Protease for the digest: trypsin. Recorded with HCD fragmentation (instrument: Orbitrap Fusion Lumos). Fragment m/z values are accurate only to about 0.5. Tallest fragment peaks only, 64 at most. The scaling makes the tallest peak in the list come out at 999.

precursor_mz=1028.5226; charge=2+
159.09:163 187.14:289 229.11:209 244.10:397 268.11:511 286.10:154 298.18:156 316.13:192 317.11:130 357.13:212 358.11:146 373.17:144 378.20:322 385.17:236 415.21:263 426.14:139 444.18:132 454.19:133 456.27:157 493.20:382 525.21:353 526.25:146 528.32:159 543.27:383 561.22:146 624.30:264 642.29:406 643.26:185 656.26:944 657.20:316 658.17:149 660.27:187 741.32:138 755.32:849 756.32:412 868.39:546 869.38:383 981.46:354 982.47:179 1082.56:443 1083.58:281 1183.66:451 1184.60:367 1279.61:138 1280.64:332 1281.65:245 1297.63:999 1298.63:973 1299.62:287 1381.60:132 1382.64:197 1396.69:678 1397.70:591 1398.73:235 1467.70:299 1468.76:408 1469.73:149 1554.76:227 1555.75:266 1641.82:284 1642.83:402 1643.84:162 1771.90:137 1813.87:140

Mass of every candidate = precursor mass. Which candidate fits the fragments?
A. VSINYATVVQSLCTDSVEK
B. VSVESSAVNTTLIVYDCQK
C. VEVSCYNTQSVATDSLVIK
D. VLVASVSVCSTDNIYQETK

Answer: B (VSVESSAVNTTLIVYDCQK). Matched b and y fragment ions: 3 for A, 17 for B, 5 for C and 2 for D.

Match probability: 0.99
Marked peaks: 378.20 y3; 493.20 y4; 656.26 y5; 755.32 y6; 868.39 y7; 981.46 y8; 1082.56 y9; 1183.66 y10; 1297.63 y11; 1396.69 y12; 1467.70 y13; 1554.76 y14; 1641.82 y15; 187.14 b2; 286.10 b3; 415.21 b4; 660.27 b7; 1279.61 y11-18; 1280.64 y11-17; 268.11 b3-18; 642.29 b7-18; 741.32 b8-18; 159.09 a2; 561.22 a6; 643.26 b7-18 isotope; 657.20 y5 isotope; 756.32 y6 isotope; 869.38 y7 isotope; 982.47 y8 isotope; 1083.58 y9 isotope; 1184.60 y10 isotope; 1281.65 y11-17 isotope; 1298.63 y11 isotope; 1397.70 y12 isotope; 1555.75 y14 isotope